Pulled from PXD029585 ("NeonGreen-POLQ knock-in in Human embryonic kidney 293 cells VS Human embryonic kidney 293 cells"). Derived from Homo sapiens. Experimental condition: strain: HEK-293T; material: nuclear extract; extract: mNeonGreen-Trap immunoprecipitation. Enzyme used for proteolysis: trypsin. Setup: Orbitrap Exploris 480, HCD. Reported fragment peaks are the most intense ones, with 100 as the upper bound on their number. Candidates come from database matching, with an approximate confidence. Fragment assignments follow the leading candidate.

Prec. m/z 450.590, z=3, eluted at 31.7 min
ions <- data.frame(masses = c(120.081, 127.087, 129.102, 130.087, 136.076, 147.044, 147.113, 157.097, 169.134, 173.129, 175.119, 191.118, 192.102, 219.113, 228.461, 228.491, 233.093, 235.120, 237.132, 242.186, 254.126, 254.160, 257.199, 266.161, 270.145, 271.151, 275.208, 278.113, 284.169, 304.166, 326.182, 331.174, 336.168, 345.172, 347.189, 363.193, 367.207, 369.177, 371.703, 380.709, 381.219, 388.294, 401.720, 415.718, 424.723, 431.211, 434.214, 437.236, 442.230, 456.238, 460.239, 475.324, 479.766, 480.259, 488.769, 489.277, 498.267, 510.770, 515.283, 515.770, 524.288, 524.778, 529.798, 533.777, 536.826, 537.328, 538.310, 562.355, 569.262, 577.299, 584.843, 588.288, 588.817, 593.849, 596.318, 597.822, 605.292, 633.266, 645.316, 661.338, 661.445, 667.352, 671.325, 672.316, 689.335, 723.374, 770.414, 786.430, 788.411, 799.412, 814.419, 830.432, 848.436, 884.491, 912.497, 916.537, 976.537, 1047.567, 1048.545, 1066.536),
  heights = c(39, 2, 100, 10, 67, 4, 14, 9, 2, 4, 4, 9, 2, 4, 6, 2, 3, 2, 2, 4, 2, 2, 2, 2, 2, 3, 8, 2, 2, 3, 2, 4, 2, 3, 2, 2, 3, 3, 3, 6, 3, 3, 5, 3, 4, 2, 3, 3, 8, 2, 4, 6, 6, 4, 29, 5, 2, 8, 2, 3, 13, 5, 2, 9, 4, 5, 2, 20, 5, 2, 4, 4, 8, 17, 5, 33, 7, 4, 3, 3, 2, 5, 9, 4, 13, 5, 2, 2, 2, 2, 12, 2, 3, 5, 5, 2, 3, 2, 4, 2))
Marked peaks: y1 +K 147.113; y2 +K 275.208; y3 +L 388.294; y4 +S 475.324; y5 +S 562.355; y9 916.537; y10^2 +R 536.826; y11^2 +N 593.849; b2 +YN 278.113; b3 +R 434.214; b5 +PG 588.288; b6 +T 689.335; b6^2 345.172; b7 +V 788.411; y1-H2O 129.102; y1-NH3 130.087; y2-H2O 257.199; y11-H2O^2 584.843; b6-H2O 671.325; b6-NH3 672.316; b6-H2O^2 336.168; a6 661.338; int PGTVS 442.230; imm(Y) 136.076; y10^2 isotope 537.328
Assignment: YNRPGTVSSLKK
ID confidence: confident
Molecular formula: C59H100N18O18 | Calculated monoisotopic mass: 1348.7463 Da | Explained intensity: 46% | Backbone bonds with an ion: 10 of 11 | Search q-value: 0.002 | Organism: Homo sapiens | Neutral mass: 1348.748 Da | Cleavage: one end was not made by the enzyme | Stretches of unproven order: P4-G5